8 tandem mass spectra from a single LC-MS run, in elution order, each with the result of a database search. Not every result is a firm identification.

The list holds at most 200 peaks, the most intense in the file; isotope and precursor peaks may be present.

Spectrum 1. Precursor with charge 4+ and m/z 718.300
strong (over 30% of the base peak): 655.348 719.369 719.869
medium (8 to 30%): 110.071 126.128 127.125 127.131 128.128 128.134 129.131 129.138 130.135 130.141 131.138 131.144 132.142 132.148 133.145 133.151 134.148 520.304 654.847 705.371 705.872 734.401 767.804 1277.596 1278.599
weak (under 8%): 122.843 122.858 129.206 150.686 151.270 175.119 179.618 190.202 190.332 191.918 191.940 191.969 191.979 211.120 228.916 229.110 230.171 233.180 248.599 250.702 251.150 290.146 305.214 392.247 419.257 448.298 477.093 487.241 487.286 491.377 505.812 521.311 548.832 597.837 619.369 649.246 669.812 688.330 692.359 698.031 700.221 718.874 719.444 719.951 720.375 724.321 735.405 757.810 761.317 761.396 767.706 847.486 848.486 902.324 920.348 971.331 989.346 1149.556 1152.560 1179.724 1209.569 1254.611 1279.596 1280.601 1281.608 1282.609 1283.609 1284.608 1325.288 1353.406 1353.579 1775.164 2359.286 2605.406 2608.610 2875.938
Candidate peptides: {"(tmtpro)-NTVDLVNTHHLHS(ph)SS(ph)DDEDDR": "25%", "(tmtpro)-NTVDLVNTHHLHS(ph)S(ph)SDDEDDR": "25%", "(tmtpro)-NTVDLVNTHHLHSS(ph)S(ph)DDEDDR": "25%", "(tmtpro)-NTVDLVNT(ph)HHLHS(ph)SSDDEDDR": "10%"}
Fragment assignments for the leading candidate:
  134.15 tag reporter
  734.40 b4
  128.13 tag reporter
  129.13 tag reporter
  133.15 tag reporter
  130.14 tag reporter
  133.15 tag reporter
  126.13 tag reporter
  127.13 tag reporter
  130.14 tag reporter
  127.13 tag reporter
  520.30 b2
  131.14 tag reporter
  131.14 tag reporter
  132.15 tag reporter
  132.14 tag reporter
  128.13 tag reporter
  110.07 imm(H)
  129.14 tag reporter
  735.41 b4 13C
  290.15 y2
  175.12 y1
  847.49 b5
  419.26 b1
  305.21 intact tag
  848.49 b5 13C
  649.25 y5
  521.31 b2 13C
  619.37 b3

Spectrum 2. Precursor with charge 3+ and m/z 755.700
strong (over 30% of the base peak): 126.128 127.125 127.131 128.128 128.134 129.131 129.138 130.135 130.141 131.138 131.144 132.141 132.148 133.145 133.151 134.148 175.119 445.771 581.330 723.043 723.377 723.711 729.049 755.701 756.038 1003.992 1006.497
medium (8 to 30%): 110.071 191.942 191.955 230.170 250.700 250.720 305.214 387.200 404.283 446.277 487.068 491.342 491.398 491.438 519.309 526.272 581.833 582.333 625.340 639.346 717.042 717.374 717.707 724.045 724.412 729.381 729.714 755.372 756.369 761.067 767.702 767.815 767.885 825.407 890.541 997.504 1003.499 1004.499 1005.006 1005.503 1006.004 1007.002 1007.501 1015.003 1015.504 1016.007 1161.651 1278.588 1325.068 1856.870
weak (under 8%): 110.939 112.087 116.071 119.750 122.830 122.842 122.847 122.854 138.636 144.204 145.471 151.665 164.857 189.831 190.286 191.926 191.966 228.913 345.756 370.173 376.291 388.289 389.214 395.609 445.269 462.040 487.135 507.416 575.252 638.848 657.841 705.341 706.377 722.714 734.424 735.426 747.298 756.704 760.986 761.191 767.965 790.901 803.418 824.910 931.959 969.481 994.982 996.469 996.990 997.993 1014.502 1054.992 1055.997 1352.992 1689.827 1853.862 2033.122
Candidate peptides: {"(tmtpro)-VDSS(ph)SEDGVDAK(tmtpro)PDR": "35%", "(tmtpro)-VDS(ph)SSEDGVDAK(tmtpro)PDR": "35%", "(tmtpro)-VDSSS(ph)EDGVDAK(tmtpro)PDR": "25%"}
Protein: Caspase-7 (Casp7, P97864)
Fragment assignments for the leading candidate:
  723.04 prec-98(3+)
  723.38 prec-98(3+) 13C
  129.13 tag reporter
  133.15 tag reporter
  723.71 prec-98(3+) 13C2
  128.13 tag reporter
  175.12 y1
  130.14 tag reporter
  132.14 tag reporter
  131.14 tag reporter
  132.15 tag reporter
  127.13 tag reporter
  581.33 y8(2+)
  127.13 tag reporter
  128.13 tag reporter
  756.04 prec(3+) 13C
  126.13 tag reporter
  130.14 tag reporter
  133.15 tag reporter
  129.14 tag reporter
  445.77 y5(2+)
  131.14 tag reporter
  755.70 prec(3+)
  134.15 tag reporter
  581.83 y8(2+) 13C
  387.20 y3
  724.05 prec-98(3+) 13C3
  519.31 b2
  404.28 b1
  305.21 intact tag
  446.28 y5(2+) 13C
  756.37 prec(3+) 13C2
  890.54 y5
  582.33 y8(2+) 13C2
  1161.65 y8
  825.41 y13-98(2+) 13C
  639.35 y9(2+) 13C
  370.17 y3-17
  824.91 y13-98(2+)
  996.99 b14-98(2+)
  376.29 a1
  756.70 prec(3+) 13C3
  112.09 imm(R-17)
  638.85 y9(2+)

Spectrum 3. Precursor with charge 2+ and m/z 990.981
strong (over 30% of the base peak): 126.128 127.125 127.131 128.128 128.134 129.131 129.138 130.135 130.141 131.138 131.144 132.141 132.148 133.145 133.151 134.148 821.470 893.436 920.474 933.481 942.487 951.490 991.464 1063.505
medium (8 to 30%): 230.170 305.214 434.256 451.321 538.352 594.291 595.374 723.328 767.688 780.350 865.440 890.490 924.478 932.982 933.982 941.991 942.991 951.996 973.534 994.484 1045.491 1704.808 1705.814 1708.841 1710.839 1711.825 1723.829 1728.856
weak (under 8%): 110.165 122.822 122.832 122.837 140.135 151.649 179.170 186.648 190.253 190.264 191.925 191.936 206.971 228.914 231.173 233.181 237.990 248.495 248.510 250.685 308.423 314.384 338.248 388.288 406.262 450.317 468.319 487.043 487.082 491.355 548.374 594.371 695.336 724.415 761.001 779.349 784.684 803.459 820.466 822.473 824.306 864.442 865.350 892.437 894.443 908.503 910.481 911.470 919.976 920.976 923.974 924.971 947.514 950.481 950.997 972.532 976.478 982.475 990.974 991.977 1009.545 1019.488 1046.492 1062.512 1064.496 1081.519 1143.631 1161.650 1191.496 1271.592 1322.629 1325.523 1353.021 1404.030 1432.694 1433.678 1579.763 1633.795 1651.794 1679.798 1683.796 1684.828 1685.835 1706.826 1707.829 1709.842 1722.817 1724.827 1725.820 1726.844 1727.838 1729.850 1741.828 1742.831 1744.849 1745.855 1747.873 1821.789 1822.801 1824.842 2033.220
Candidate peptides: {"(tmtpro)-QC(cam)EGITS(ph)PEGSK(tmtpro)": "80%", "(tmtpro)-QC(cam)EGIT(ph)SPEGSK(tmtpro)": "20%"}
Protein: Protein phosphatase methylesterase 1 (Ppme1, Q8BVQ5)
Fragment assignments for the leading candidate:
  821.47 y5
  131.14 tag reporter
  132.14 tag reporter
  133.15 tag reporter
  130.14 tag reporter
  127.13 tag reporter
  127.13 tag reporter
  132.15 tag reporter
  128.13 tag reporter
  130.14 tag reporter
  129.14 tag reporter
  126.13 tag reporter
  131.14 tag reporter
  133.15 tag reporter
  128.13 tag reporter
  129.13 tag reporter
  134.15 tag reporter
  595.37 y3
  451.32 y1
  941.99 prec-98(2+)
  305.21 intact tag
  538.35 y2
  890.49 y6-98
  982.48 prec-17(2+)
  822.47 y5 13C
  803.46 y5-18
  1062.51 b7-98
  724.42 y4
  976.48 b6-17
  1161.65 y9-98

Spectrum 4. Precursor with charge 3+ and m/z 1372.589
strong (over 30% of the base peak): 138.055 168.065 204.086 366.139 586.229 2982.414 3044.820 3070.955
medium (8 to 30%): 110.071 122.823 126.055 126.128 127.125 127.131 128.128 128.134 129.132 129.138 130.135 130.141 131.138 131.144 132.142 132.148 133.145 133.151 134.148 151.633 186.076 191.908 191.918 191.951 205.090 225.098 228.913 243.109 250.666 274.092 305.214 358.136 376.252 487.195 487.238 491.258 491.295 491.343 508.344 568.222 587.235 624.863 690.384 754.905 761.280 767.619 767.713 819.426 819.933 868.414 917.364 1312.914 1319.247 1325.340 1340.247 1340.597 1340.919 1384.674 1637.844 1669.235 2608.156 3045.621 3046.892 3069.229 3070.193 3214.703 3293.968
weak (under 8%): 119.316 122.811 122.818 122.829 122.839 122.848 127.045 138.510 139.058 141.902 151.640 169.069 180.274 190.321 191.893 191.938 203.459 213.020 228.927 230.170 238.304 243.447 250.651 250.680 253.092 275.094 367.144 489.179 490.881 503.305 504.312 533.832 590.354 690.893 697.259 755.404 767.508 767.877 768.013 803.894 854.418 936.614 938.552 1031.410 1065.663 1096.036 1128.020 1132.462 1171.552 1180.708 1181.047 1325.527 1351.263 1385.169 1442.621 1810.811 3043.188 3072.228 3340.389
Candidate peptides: {"(tmtpro)-AQK(tmtpro)ENS(ph)MEEPEEM(ox)DSQDAETTNTTEPMDHS": "99%"}
Modifications: a TMTpro tag on the N-terminus, a TMTpro tag on K3, phosphorylation on S6 and oxidation on M13
Calculated monoisotopic mass: 4114.7100 Da
Protein: Deubiquitinating protein VCPIP1 (Vcpip1, Q8CDG3)
Fragment assignments:
  586.23 y5
  132.15 tag reporter
  131.14 tag reporter
  128.13 tag reporter
  128.13 tag reporter
  127.13 tag reporter
  129.13 tag reporter
  133.15 tag reporter
  130.14 tag reporter
  134.15 tag reporter
  126.13 tag reporter
  132.14 tag reporter
  110.07 imm(H)
  624.86 b6-98(2+)
  819.43 b9-98(2+)
  133.15 tag reporter
  127.13 tag reporter
  754.91 b8-98(2+)
  130.14 tag reporter
  243.11 y2
  131.14 tag reporter
  129.14 tag reporter
  868.41 b9(2+)
  690.38 b7-98(2+)
  587.24 y5 13C
  819.93 b9-98(2+) 13C
  1637.84 b9-98
  376.25 b1
  568.22 y5-18
  305.21 intact tag
  917.36 y8
  358.14 y3
  225.10 y2-18
  803.89 b8(2+)
  1128.02 b14-98(2+)
  504.31 b2
  755.40 b8-98(2+) 13C
  1031.41 y9
  590.35 b5(2+)
  1065.66 b4
  1132.46 y10
  1171.55 b15-98(2+)
  697.26 y6-18
  936.61 b3
  489.18 y4

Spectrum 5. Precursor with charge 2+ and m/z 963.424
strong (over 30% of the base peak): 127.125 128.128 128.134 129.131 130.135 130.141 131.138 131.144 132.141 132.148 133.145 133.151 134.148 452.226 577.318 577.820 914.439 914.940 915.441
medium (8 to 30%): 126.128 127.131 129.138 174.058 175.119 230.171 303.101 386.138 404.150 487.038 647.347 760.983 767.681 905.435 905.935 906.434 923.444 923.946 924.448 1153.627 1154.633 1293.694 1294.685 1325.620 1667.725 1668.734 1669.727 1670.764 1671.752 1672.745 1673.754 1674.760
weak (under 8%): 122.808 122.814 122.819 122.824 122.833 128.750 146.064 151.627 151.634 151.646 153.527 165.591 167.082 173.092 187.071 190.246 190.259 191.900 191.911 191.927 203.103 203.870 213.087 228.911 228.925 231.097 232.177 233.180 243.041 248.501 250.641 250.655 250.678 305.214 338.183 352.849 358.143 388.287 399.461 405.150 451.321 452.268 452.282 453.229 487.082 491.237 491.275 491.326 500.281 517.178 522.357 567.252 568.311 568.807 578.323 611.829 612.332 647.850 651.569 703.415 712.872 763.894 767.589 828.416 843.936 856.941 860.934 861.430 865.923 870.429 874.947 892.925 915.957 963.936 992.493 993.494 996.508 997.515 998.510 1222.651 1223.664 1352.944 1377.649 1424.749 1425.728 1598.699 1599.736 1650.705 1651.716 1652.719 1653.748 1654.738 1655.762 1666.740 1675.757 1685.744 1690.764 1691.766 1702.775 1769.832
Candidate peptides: {"(ac)-METMAS(ph)PGK(tmtpro)DNYR": "99%"}
Modifications: acetylation on the N-terminus, phosphorylation on S6 and a TMTpro tag on K9
Calculated monoisotopic mass: 1924.8385 Da
Protein: Importin subunit alpha-7 (Kpna6, O35345)
Fragment assignments:
  914.94 prec-98(2+) 13C
  577.32 y7(2+)
  914.44 prec-98(2+)
  133.15 tag reporter
  129.13 tag reporter
  132.15 tag reporter
  128.13 tag reporter
  131.14 tag reporter
  130.14 tag reporter
  133.15 tag reporter
  915.44 prec-98(2+) 13C2
  134.15 tag reporter
  577.82 y7(2+) 13C
  128.13 tag reporter
  131.14 tag reporter
  127.13 tag reporter
  132.14 tag reporter
  130.14 tag reporter
  452.23 y3
  126.13 tag reporter
  127.13 tag reporter
  129.14 tag reporter
  404.15 b3
  1293.69 y9-98
  386.14 b3-18
  174.06 b1
  303.10 b2
  175.12 y1
  1154.63 y7 13C
  647.35 y9-98(2+)
  1153.63 y7
  647.85 y9-98(2+) 13C
  338.18 y2
  453.23 y3 13C
  1222.65 y8-98
  1654.74 b12-98 13C
  712.87 y10-98(2+)
  146.06 a1
  567.25 y4
  305.21 intact tag
  517.18 b4-18
  405.15 b3 13C
  1653.75 b12-98
  578.32 y7(2+) 13C2
  611.83 y8-98(2+)
  568.81 y7-17(2+)
  612.33 y8-98(2+) 13C
  1223.66 y8-98 13C
  568.31 y7-18(2+)

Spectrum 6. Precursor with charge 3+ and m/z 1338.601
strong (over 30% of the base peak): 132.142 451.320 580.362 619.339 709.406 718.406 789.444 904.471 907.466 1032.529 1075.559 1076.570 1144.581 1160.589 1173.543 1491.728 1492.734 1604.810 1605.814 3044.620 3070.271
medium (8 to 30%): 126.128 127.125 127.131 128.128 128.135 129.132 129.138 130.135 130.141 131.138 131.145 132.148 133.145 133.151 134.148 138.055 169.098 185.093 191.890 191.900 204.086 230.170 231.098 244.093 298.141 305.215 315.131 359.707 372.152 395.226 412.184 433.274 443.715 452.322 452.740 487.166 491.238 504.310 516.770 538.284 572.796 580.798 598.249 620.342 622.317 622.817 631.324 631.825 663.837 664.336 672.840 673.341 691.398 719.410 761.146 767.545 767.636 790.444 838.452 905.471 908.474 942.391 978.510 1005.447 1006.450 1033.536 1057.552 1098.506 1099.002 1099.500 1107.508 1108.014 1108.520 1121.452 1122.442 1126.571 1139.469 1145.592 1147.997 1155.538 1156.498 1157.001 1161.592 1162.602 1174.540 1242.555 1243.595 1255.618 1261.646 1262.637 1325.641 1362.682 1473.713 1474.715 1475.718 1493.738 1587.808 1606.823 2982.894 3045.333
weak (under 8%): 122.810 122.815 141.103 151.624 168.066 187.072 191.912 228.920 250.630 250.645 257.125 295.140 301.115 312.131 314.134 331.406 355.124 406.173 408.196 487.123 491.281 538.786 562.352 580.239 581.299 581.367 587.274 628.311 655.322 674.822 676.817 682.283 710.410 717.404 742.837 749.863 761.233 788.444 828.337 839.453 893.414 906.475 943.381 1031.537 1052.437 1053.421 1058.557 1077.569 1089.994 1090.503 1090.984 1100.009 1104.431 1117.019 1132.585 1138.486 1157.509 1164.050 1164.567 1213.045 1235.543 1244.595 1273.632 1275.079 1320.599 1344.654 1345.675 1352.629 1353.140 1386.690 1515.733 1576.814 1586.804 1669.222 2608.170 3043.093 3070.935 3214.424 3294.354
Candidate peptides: {"(tmtpro)-QADVADQQTTELPAENGETENQS(ph)PAS(ph)EEEK(tmtpro)": "98%"}
Modifications: a TMTpro tag on the N-terminus, phosphorylation on S23, phosphorylation on S26 and a TMTpro tag on K30
Calculated monoisotopic mass: 4012.7597 Da
Protein: Non-histone chromosomal protein HMG-14 (Hmgn1, P18608)
Fragment assignments:
  1075.56 y7-98
  904.47 b6
  718.41 b4
  451.32 y1
  789.44 b5
  1604.81 b12
  1032.53 b7
  619.34 b3
  1491.73 b11
  1160.59 b8
  1605.81 b12 13C
  907.47 y5-98
  1076.57 y7-98 13C
  1173.54 y7
  1492.73 b11 13C
  580.36 y2
  709.41 y3
  132.14 tag reporter
  538.28 y7-98(2+)
  128.14 tag reporter
  905.47 b6 13C
  132.15 tag reporter
  433.27 b1
  129.13 tag reporter
  131.14 tag reporter
  131.15 tag reporter
  130.14 tag reporter
  128.13 tag reporter
  133.15 tag reporter
  130.14 tag reporter
  126.13 tag reporter
  133.15 tag reporter
  127.13 tag reporter
  127.13 tag reporter
  838.45 y4
  1033.54 b7 13C
  129.14 tag reporter
  790.44 b5 13C
  504.31 b2
  1474.72 b11-18 13C
  1261.65 b9
  1242.56 y8-98
  719.41 b4 13C
  134.15 tag reporter
  620.34 b3 13C
  1473.71 b11-18
  298.14 int PAE
  1161.59 b8 13C
  1005.45 y5
  598.25 int PAENGE
  908.47 y5-98 13C
  305.22 intact tag
  1606.82 b12 13C2
  244.09 int DQ
  412.18 int PAEN
  169.10 int PA
  1362.68 b10
  1174.54 y7 13C
  978.51 y6-98
  452.32 y1 13C
  1006.45 y5 13C
  231.10 int TE
  1155.54 y7-18
  1162.60 b8 13C2
  691.40 y3-18
  1587.81 b12-18 13C
  372.15 int DQQ
  315.13 int ADQ
  1475.72 b11-18 13C2
  1121.45 y16(2+)
  1493.74 b11 13C2
  187.07 int AD
  1586.80 b12-18
  1077.57 y7-98 13C2
  538.79 y7-98(2+) 13C
  587.27 y7(2+)
  301.12 int ENG
  581.37 y2 13C
  1213.05 y19-98(2+)
  710.41 y3 13C
  257.13 int QQ
  839.45 y4 13C
  141.10 int PA-28
  1576.81 a12
  906.48 b6 13C2
  562.35 y2-18
  742.84 y10-98(2+)

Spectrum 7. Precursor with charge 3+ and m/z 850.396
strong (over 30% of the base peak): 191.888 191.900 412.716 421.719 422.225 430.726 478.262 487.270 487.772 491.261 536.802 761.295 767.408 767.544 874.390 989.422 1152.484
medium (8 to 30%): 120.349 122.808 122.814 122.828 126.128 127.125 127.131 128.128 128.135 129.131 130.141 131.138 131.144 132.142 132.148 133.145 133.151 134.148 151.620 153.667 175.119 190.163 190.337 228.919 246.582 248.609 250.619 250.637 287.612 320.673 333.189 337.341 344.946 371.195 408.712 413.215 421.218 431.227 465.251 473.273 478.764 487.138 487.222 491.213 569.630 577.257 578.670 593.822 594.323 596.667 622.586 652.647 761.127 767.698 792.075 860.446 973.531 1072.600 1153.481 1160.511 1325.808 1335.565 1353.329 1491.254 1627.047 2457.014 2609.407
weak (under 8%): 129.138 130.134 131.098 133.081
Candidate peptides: {"(tmtpro)-HSETTLVNIYDLS(ph)DEDTGR": "99%"}
Modifications: a TMTpro tag on the N-terminus and phosphorylation on S13
Calculated monoisotopic mass: 2548.1655 Da
Protein: Probable ubiquitin carboxyl-terminal hydrolase MINDY-4 (Mindy4, Q3UQI9)
Fragment assignments:
  421.72 b5-18(2+)
  478.26 b6-18(2+)
  487.27 b6(2+)
  430.73 b5(2+)
  989.42 y9-98
  1152.48 y10-98
  536.80 b7(2+)
  422.23 b5-18(2+) 13C
  487.77 b6(2+) 13C
  874.39 y8-98
  131.14 tag reporter
  126.13 tag reporter
  333.19 y3
  134.15 tag reporter
  593.82 b8(2+)
  1153.48 y10-98 13C
  431.23 b5(2+) 13C
  594.32 b8(2+) 13C
  973.53 b6
  577.26 y5
  860.45 b5
  132.15 tag reporter
  371.20 b4-18(2+)
  133.15 tag reporter
  130.14 tag reporter
  133.15 tag reporter
  478.76 b6-18(2+) 13C
  131.14 tag reporter
  1072.60 b7
  320.67 b3-18(2+)
  127.13 tag reporter
  128.14 tag reporter
  175.12 y1
  128.13 tag reporter
  129.13 tag reporter
  127.13 tag reporter
  132.14 tag reporter
  129.14 tag reporter
  130.13 tag reporter

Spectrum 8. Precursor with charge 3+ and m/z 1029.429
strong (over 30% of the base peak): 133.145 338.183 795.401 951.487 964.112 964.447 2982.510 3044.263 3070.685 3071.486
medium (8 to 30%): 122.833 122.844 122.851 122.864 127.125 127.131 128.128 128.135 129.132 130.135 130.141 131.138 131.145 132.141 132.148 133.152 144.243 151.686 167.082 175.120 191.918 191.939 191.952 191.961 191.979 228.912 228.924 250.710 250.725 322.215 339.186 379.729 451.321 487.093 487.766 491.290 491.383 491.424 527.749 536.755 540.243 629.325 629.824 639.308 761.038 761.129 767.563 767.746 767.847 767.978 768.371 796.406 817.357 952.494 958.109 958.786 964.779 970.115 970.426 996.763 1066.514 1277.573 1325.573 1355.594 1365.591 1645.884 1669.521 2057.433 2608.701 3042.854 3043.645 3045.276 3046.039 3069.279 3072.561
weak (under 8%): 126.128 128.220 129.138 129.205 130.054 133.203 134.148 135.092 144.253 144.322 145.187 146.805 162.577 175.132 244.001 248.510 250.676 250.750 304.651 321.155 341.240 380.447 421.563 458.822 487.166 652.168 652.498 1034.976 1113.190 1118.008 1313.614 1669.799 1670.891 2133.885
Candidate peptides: {"(tmtpro)-RIS(ph)DSEVSDY(ph)DC(cam)EDGVGVVSDYR": "95%"}
Modifications: a TMTpro tag on the N-terminus, phosphorylation on S3, phosphorylation on Y10 and carbamidomethylation on C12
Calculated monoisotopic mass: 3085.2586 Da
Protein: Regulating synaptic membrane exocytosis protein 2 (Rims2, Q9EQZ7)
Fragment assignments:
  338.18 y2
  795.40 y7
  951.49 y9
  133.15 tag reporter
  129.13 tag reporter
  131.14 tag reporter
  952.49 y9 13C
  128.13 tag reporter
  133.15 tag reporter
  132.15 tag reporter
  131.15 tag reporter
  132.14 tag reporter
  128.14 tag reporter
  379.73 b4-98(2+)
  639.31 y5
  130.14 tag reporter
  996.76 prec-98(3+)
  1066.51 y10
  1355.59 y12
  127.13 tag reporter
  175.12 y1
  817.36 b11-98(2+)
  130.14 tag reporter
  527.75 b6-18(2+)
  540.24 y4
  339.19 y2 13C
  127.13 tag reporter
  487.77 b6-98(2+)
  322.22 b3-98(2+)
  536.76 b6(2+)
  796.41 y7 13C
  134.15 tag reporter
  321.16 y2-17
  126.13 tag reporter
  129.14 tag reporter

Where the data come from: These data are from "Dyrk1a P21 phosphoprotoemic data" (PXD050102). The analysed material came from Mus musculus. Recorded for this sample: material: whole brain; time: postnatal day 21; extract: phosphopeptide immunoaffinity enrichment. The protease here was trypsin. The fragmentation method was HCD, and the measurements were made on Orbitrap Fusion.